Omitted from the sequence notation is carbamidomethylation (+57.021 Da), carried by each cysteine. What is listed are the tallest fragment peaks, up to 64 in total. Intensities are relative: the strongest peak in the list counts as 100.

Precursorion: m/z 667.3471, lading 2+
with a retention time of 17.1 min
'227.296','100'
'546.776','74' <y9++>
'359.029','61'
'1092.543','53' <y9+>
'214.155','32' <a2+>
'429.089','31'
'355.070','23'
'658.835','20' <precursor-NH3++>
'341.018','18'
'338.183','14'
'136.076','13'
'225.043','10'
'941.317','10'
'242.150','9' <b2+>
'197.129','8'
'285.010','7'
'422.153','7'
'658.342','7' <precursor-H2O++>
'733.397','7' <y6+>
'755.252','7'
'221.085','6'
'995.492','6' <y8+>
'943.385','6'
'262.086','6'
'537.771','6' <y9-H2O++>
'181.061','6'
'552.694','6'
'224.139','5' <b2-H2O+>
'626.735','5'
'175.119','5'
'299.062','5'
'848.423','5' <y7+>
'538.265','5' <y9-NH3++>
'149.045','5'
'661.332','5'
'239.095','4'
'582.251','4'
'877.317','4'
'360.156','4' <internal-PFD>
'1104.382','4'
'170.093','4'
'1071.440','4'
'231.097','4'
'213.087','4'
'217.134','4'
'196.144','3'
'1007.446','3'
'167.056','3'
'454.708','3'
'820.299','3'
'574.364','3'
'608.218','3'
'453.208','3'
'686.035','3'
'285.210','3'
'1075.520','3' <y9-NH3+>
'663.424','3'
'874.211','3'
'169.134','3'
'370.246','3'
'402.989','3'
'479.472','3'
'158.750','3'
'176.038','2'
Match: QIPFDTTNNRK
Certainty: 90%
Also possible: -
Modifications: none; Theoretical neutral mass: 1332.6786 Da; Precursor error: +0.8 ppm; Stretches of unproven order: Q1-I2, T6-K11
Apparently also in the isolation window: NM(ox)QDM(ox)VEDYR (2+, m/z 666.76): 175.119 [y1+], 262.086 [b2+], 338.183 [y2+], 453.208 [y3+], 582.251 [y4+], 943.385 [y7+], 1071.440 [y8+]

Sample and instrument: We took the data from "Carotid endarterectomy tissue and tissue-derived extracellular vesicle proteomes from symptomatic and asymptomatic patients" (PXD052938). The sample originates from Homo sapiens. Digestion: trypsin. MS/MS on Orbitrap Exploris 480, fragmentation by HCD.